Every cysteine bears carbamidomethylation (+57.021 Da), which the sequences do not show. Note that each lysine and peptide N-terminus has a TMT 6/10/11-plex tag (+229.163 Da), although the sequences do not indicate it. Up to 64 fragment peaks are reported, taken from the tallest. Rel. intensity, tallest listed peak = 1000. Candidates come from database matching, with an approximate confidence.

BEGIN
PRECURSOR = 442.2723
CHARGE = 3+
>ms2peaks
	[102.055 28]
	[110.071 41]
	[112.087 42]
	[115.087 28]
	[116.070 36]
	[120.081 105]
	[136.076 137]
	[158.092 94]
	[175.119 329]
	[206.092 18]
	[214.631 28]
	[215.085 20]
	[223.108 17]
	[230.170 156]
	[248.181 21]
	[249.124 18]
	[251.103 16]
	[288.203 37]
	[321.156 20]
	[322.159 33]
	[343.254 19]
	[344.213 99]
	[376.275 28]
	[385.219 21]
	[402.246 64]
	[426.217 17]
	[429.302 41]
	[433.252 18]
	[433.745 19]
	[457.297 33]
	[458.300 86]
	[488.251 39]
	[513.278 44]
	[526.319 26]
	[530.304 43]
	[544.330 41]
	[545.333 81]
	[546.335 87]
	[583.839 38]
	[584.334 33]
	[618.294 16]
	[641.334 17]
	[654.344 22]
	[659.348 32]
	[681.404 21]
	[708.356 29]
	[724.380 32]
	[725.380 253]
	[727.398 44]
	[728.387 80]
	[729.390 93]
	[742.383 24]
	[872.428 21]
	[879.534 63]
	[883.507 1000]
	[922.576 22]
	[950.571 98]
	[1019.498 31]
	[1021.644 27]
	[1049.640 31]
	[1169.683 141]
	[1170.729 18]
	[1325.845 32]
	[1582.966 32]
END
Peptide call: YKEAVTR - 95%
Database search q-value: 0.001
Order taken from the database: Y1-E3
Matched peaks: {"immonium E": 102.06, "immonium R-NH3": 112.09, "immonium Y": 136.08, "y(1)-NH3": 158.09, "y(1)": 175.12, "y(4)-H2O(2+)": 214.63, "whole tag": 230.17, "b(3)": 879.53, "a(4)": 922.58, "b(4)": 950.57, "a(5)": 1021.64, "b(5)": 1049.64}

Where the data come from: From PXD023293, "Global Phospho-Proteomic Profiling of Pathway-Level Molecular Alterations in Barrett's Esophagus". The origin of the sample is Homo sapiens. Sample details: material: esophageal biopsy; multiplexed: Barrett's esophagus, paired adjacent normal and non-Barrett's control biopsies. Peptides were produced with trypsin as the protease. For these measurements the instrument was Q Exactive HF-X. Note that fragments of known charge are reported as if singly charged.